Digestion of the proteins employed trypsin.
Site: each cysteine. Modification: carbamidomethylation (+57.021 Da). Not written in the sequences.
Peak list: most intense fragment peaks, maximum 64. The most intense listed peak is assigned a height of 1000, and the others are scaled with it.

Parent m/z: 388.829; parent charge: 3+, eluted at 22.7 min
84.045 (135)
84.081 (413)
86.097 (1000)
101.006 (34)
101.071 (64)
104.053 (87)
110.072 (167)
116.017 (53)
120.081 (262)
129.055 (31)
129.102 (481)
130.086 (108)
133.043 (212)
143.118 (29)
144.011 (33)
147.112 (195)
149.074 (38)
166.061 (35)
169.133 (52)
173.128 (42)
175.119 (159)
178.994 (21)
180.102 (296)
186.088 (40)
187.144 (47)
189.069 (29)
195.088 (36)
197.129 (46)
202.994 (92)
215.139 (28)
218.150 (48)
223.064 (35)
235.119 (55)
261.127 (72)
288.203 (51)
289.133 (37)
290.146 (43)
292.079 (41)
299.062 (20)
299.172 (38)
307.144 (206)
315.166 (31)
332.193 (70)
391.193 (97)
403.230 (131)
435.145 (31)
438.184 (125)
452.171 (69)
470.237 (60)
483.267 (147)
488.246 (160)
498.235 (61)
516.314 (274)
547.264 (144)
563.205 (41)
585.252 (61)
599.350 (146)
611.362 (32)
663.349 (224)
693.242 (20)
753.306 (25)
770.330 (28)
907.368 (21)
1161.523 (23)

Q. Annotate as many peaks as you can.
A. [(147.112, "y1 +K"), (307.144, "y2 +C"), (438.184, "y3 +M"), (585.252, "y4 +F"), (770.330, "y6 +GQ"), (452.171, "b4"), (129.102, "y1-H2O"), (130.086, "y1-NH3"), (289.133, "y2-H2O"), (753.306, "y6-NH3"), (563.205, "b5-NH3"), (133.043, "a1"), (84.045, "imm. Q-NH3"), (84.081, "imm. K-NH3"), (101.071, "imm. Q"), (104.053, "imm. M"), (110.072, "imm. H"), (120.081, "imm. F")]

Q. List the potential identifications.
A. CPHGQFMCK (99%)
Probably co-isolated: IM(+15.99)IANAK (2+), giving y2 218.150, b2 261.127, y3 332.193, y4 403.230, y5 516.314, y6 663.349